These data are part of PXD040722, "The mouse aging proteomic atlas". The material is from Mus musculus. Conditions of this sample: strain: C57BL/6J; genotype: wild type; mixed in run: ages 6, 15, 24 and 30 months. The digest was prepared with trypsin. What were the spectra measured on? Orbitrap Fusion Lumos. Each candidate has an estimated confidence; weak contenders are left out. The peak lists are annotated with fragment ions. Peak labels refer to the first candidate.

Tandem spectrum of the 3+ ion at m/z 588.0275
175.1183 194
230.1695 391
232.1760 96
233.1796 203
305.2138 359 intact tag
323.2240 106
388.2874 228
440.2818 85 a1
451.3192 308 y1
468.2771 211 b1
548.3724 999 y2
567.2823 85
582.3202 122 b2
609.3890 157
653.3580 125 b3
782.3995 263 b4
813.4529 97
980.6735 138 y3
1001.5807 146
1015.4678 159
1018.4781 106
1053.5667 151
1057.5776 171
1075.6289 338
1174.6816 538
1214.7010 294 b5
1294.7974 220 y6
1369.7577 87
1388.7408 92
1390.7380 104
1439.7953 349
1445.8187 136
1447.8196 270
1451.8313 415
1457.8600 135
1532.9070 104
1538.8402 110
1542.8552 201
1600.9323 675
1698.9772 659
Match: (tmtpro)-YNAEK(tmtpro)PK(tmtpro) - firm, 99%
Elemental formula: C62[13C]21H135N13[15N]6O21
Precursor error: +0.0 ppm
Matched intensity: 32%
Cleavages seen: 6 of 6
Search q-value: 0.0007
Protein's organism: Mus musculus
Precursor neutral mass: 1761.061 Da
Residues whose order the peaks leave open: none